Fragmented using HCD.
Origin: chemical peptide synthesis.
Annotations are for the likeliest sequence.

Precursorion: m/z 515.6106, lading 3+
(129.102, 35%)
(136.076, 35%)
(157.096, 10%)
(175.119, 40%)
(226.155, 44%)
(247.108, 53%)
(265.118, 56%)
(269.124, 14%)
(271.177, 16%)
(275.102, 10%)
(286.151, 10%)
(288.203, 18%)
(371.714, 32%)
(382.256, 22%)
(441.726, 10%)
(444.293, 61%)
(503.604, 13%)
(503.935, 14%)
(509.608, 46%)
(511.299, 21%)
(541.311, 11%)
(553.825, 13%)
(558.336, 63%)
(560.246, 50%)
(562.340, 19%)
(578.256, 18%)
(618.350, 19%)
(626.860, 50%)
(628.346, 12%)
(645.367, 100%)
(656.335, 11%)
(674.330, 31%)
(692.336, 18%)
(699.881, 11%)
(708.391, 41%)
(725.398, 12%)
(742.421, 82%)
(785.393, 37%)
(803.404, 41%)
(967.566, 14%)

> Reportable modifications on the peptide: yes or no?
No modification to report.

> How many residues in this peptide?
It has 13 residues.

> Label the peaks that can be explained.
y1 at 175.119, y2 at 288.203, y4 at 444.293, y5 at 558.336, y6 at 645.367, y7 at 742.421, y7^2 at 371.714, y9 at 967.566, y10^2 at 562.340, y11^2 at 626.860, y12^2 at 708.391, b4 at 578.256, b6 at 803.404, y2-17 at 271.177, y5-17 at 541.311, y6-17 at 628.346, y7-17 at 725.398, y10-17^2 at 553.825, y11-17^2 at 618.350, y12-17^2 at 699.881, b2-18 at 275.102, b4-18 at 560.246, b6-18 at 785.393, b7-18^2 at 441.726, a2 at 265.118, precursor-18^3 at 509.608, int(GV-28) at 129.102, int(GV) at 157.096, int(PK) at 226.155, int(ER) at 286.151, int(RPK) at 382.256, int(ERPK) at 511.299, Imm-Y at 136.076

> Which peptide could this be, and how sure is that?
EYERPKPSNGVLR
Est. probability: 0.99

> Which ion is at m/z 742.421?
The signal at m/z 742.421 corresponds to y7, namely the last 7 residues (PSNGVLR), charge 1+.

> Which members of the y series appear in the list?
y1, y2, y4, y5, y6, y7, y9, y10, y11 and y12.